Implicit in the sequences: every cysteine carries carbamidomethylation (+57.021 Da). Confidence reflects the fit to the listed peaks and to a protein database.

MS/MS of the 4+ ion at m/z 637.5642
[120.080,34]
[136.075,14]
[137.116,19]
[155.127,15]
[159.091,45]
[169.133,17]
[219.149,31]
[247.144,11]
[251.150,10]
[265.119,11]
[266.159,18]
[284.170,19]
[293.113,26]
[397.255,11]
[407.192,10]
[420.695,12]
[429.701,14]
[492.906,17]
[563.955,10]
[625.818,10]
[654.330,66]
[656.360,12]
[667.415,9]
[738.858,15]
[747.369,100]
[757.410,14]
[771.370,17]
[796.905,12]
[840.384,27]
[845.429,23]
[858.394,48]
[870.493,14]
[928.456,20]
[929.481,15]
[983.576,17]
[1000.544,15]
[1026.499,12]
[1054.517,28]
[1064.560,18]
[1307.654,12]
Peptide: FVIHCNSPVWGADK(+8.01)CEELLEK(+8.01)
How sure: 0.99
Molecular formula: C100[13C]12H171N25[15N]4O34S2; Monoisotopic mass: 2546.2269 Da; Precursor mass error: +0.3 ppm; Matched intensity: 76%; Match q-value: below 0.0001; Protein: Core histone macro-H2A.1 (MACROH2A1, O75367); Position in protein: 269-289; Order taken from the database: F1-V2, I3-N6, A12-D13, C15-L18
Fragment ions: 120.080 = F immonium, 137.116 = y1-H2O, 155.127 = y1, 159.091 = W immonium, 219.149 = a2, 247.144 = b2, 251.150 = int(IH), 266.159 = y2-H2O, 284.170 = y2, 397.255 = y3, 420.695 = b7-H2O²⁺, 429.701 = b7²⁺, 563.955 = y14³⁺, 625.818 = y10²⁺, 654.330 = y11²⁺, 738.858 = y12-NH3²⁺, 747.369 = y12²⁺, 771.370 = b6, 796.905 = y13²⁺, 840.384 = b7-H2O, 845.429 = y14²⁺, 858.394 = b7, 928.456 = y7, 1054.517 = b9, 1064.560 = y8, 1307.654 = y11

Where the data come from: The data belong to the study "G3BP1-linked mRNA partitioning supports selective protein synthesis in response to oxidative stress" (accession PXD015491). Species: Homo sapiens. Experimental condition: strain: PC-3; material: cells; extract: streptavidin pull-down of APEX-biotinylated proteins; silac mix: light empty-vector APEX control and heavy APEX-G3BP1. Peptides were produced with trypsin as the protease. The spectra come from Orbitrap Fusion Lumos, and fragmentation was by HCD.